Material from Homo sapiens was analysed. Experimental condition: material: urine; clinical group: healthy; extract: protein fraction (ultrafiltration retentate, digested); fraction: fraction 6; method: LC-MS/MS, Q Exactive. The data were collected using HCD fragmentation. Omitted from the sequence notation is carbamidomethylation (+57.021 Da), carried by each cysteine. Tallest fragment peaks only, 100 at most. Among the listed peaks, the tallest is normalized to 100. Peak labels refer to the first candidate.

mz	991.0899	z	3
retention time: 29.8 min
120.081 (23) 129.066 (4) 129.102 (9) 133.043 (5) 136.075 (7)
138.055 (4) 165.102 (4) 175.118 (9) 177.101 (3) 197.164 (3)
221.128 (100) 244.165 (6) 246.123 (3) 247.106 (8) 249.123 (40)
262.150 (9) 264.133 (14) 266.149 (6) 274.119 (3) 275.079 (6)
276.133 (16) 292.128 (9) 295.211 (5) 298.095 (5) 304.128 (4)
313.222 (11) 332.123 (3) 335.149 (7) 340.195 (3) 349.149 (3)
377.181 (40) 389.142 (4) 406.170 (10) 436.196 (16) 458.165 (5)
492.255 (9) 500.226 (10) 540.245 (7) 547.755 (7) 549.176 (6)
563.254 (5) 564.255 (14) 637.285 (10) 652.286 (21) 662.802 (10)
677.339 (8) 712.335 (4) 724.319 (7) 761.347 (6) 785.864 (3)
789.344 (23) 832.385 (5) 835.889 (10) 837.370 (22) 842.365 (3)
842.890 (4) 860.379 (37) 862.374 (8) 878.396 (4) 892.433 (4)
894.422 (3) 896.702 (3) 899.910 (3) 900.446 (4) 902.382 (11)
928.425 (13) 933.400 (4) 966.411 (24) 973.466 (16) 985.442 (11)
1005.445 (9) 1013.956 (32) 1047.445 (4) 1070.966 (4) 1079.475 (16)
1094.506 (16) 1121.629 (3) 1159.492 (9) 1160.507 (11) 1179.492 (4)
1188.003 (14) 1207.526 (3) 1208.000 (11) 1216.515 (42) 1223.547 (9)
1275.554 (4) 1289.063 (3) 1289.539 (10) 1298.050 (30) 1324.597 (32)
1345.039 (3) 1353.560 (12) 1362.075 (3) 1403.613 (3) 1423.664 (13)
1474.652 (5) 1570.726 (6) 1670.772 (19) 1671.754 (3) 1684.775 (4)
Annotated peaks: 120.081 = imm(F), 133.043 = imm(C(cam)), 136.075 = imm(Y), 175.118 = y1, 221.128 = a2, 249.123 = b2, 264.133 = internal QY-CO, 274.119 = y4-NH3²⁺, 275.079 = internal GGC, 276.133 = internal FQ, 292.128 = internal QY, 335.149 = y2, 349.149 = internal QYG, 377.181 = b3, 406.170 = internal QYGG, 436.196 = y3, 540.245 = b4, 547.755 = y8²⁺, 564.255 = y4, 662.802 = y10²⁺, 677.339 = y5, 712.335 = y11²⁺, 785.864 = y12²⁺, 837.370 = y6, 842.890 = y13²⁺, 899.910 = y14²⁺, 928.425 = y15²⁺, 966.411 = y7, 985.442 = y16²⁺, 1005.445 = y17-NH3²⁺, 1013.956 = y17²⁺, 1070.966 = y18-NH3²⁺, 1079.475 = y18²⁺, 1094.506 = y8, 1159.492 = y19²⁺, 1179.492 = y20-NH3²⁺, 1188.003 = y20²⁺, 1208.000 = y21-NH3²⁺, 1216.515 = y21²⁺, 1223.547 = y9, 1289.539 = y22-NH3²⁺, 1298.050 = y22²⁺, 1324.597 = y10, 1353.560 = y23-NH3²⁺, 1362.075 = y23²⁺, 1423.664 = y11, 1570.726 = y12, 1684.775 = y13
First choice: TFQYGGCMGNGNNFVTEKECLQTCR, probability 0.99
PTMs: only the fixed ones
Chemical formula: C122H187N37O42S4
Protein: Protein AMBP (AMBP, P02760)
Position in protein: 258-282
Organism: Homo sapiens
Observed mass: 2970.248 Da
Residues whose order the peaks leave open: T1-F2
Another precursor seems to contribute: KAIPVAQDLNAPSDWDSR, 2+, precursor 992.00. Ions: 262.150 = y2, 313.222 = b3, 563.254 = y4, 933.400 = y8, 1047.445 = y9, 1121.629 = b11, 1275.554 = y11, 1403.613 = y12, 1474.652 = y13, 1670.772 = y15